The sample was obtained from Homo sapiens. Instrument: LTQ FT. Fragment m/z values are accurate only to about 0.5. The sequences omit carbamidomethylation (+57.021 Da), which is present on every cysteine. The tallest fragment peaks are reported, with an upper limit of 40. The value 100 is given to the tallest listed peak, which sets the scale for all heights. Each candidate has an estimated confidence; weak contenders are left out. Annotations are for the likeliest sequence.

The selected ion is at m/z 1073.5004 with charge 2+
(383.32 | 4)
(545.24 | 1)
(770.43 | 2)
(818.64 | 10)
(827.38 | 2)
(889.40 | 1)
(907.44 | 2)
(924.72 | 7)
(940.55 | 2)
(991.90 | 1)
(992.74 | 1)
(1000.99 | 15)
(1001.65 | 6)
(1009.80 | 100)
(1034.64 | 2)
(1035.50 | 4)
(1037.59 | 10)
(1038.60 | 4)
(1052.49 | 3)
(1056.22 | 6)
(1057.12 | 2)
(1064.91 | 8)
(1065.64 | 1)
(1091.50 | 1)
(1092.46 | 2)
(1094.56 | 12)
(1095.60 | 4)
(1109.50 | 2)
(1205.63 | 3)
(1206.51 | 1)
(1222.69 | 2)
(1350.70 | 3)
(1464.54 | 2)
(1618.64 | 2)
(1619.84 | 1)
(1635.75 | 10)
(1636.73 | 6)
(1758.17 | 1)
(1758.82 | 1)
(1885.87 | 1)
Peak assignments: 770.43: y8; 940.55: y10 +P[+15.9949]G; 1037.59: y11 +P; 1094.56: y12 +G; 1350.70: y15 +GAQ; 1635.75: y18 +GNN; 818.64: y18++; 924.72: y20++ +PD; 1009.80: y22++ +P[+15.9949]G; 1052.49: b12; 1109.50: b13 +G; 1885.87: b21; 1205.63: y13-NH3; 1618.64: y18-NH3; 1035.50: b12-NH3; 1091.50: b13-H2O; 1092.46: b13-NH3; 1038.60: y11 13C; 1095.60: y12 13C; 1619.84: y18-NH3 13C; 1636.73: y18 13C
Sequence: GAP[+15.9949]GPDGNNGAQGPP[+15.9949]GPQGVQGGK
Reliability: uncertain, 45%
Other candidates: GAPGP[+15.9949]DGNNGAQGPP[+15.9949]GPQGVQGGK [uncertain, 45%]
Positional isomers that this scan does not fully resolve.
Taxon: Homo sapiens; Neutral mass: 2144.986 Da